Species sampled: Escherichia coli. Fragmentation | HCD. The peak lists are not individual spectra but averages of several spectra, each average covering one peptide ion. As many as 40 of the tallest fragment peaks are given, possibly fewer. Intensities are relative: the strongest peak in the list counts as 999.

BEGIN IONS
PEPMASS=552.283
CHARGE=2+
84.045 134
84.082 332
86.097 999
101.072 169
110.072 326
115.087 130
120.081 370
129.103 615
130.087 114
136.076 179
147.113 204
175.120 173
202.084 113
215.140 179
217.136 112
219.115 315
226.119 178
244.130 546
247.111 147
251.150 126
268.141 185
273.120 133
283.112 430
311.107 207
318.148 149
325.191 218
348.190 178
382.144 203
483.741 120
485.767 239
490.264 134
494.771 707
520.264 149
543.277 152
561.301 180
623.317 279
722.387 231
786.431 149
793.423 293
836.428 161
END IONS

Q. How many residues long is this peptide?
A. The peptide is 9 residues long.

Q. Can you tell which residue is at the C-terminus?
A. Aspartate [D].

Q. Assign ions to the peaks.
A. y4+ 490.264, y5+ 561.301, y7+ 836.428, b2+ 268.141, b8++ 485.767, y2-NH3+ 273.120, a1+ 84.045, L/I immonium 86.097, Q immonium 101.072, F immonium 120.081

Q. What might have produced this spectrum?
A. E[Glu->pyro-Glu]RFQASLRD
Reliability: 0.99

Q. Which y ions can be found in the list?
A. y4, y5 and y7.